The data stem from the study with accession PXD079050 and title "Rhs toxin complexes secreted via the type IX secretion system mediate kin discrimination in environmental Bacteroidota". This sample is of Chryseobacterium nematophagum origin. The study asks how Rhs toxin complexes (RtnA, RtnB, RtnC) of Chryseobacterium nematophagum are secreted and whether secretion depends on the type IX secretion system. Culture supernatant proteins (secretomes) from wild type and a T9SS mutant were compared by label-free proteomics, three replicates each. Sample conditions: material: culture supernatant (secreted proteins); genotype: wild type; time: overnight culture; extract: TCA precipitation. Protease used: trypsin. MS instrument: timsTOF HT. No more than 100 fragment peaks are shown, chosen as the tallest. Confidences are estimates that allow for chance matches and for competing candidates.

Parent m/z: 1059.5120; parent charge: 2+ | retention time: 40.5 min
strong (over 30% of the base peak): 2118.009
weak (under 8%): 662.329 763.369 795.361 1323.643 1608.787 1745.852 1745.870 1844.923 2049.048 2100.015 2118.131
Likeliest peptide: GSEVHAVDYHFLTPNEFR, good
Mods: none
Monoisotopic mass: 2116.9967 Da
Error: +6.0 ppm
Intensity explained: 94%
Bonds covered: 6 of 17
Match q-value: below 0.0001
Protein's organism: Chryseobacterium nematophagum
Observed mass: 2117.009 Da
Stretches of unproven order: G1-E3, A6-D8, Y9-L12, P14-R18
Fragment matches: [(2118.009, "precursor"), (662.329, "y5"), (795.361, "b8"), (1745.852, "y14"), (1608.787, "y13"), (1844.923, "y15"), (763.369, "y6"), (1323.643, "y10")]